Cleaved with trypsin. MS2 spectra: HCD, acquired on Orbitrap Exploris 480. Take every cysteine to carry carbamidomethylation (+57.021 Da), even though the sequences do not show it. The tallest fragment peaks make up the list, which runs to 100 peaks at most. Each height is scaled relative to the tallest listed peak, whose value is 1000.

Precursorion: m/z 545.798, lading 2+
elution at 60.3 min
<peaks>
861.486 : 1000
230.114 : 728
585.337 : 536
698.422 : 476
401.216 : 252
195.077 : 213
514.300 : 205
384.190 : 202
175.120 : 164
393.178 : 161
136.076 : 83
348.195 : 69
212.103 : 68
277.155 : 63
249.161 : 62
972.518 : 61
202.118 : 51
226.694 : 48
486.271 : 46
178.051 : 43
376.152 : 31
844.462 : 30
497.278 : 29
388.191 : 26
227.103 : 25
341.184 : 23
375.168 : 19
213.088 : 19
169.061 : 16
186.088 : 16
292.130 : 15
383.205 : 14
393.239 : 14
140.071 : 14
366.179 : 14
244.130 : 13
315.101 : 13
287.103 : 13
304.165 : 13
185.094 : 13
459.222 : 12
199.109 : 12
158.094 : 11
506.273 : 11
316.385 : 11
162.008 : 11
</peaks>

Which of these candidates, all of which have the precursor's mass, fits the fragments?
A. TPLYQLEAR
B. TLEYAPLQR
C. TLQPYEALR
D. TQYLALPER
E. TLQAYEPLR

D - TQYLALPER.

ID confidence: firm, 99%
Peaks accounted for: 136.076 -> Y immonium, 158.094 -> y1-17, 175.120 -> y1, 199.109 -> int PE-28, 202.118 -> a2, 212.103 -> b2-18, 213.088 -> b2-17, 227.103 -> int PE, 230.114 -> b2, 249.161 -> int YL-28, 277.155 -> int YL, 292.130 -> int QY, 304.165 -> y2, 348.195 -> int YLA, 375.168 -> b3-18, 376.152 -> b3-17, 383.205 -> y3-18, 384.190 -> y3-17, 393.178 -> b3, 401.216 -> y3, 486.271 -> y8-18(2+), 497.278 -> y4-17, 514.300 -> y4, 585.337 -> y5, 698.422 -> y6, 844.462 -> y7-17, 861.486 -> y7, 972.518 -> y8-17